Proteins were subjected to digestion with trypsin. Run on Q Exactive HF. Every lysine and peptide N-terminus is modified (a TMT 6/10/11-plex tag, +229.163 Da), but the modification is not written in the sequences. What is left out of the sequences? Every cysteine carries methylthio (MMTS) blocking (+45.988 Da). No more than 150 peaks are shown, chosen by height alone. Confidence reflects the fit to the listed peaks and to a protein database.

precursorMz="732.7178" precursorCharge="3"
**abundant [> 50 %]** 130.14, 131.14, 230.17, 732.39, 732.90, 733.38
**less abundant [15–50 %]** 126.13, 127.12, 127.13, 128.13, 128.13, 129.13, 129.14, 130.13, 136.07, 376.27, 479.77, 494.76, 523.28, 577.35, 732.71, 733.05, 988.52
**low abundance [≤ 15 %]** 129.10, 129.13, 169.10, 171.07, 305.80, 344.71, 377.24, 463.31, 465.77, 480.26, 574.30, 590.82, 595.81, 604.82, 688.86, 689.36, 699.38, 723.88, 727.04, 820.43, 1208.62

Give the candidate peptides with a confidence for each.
{"RMQALESYPANENSK": "very high, 99%"}

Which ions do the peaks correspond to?
376.27 y1 | 463.31 y2 | 577.35 y3 | 820.43 y5 | 988.52 y7 | 494.76 y7^2+ | 479.77 b6^2+ | 523.28 b7^2+ | 1208.62 b8 | 604.82 b8^2+ | 688.86 b10^2+ | 699.38 b4-17 | 595.81 b8-18^2+ | 727.04 precursor-17^3+ | 732.71 precursor^3+ | 169.10 int. PA | 136.07 imm(Y) | 230.17 intact tag | 126.13 tag reporter | 127.12 tag reporter | 127.13 tag reporter | 128.13 tag reporter | 128.13 tag reporter | 129.13 tag reporter | 129.13 tag reporter | 129.14 tag reporter | 130.13 tag reporter | 130.14 tag reporter | 131.14 tag reporter | 480.26 b6^2+ M+1 | 689.36 b10^2+ M+1 | 733.05 precursor^3+ M+1 | 733.38 precursor^3+ M+2

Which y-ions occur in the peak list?
y1, y2, y3, y5 and y7.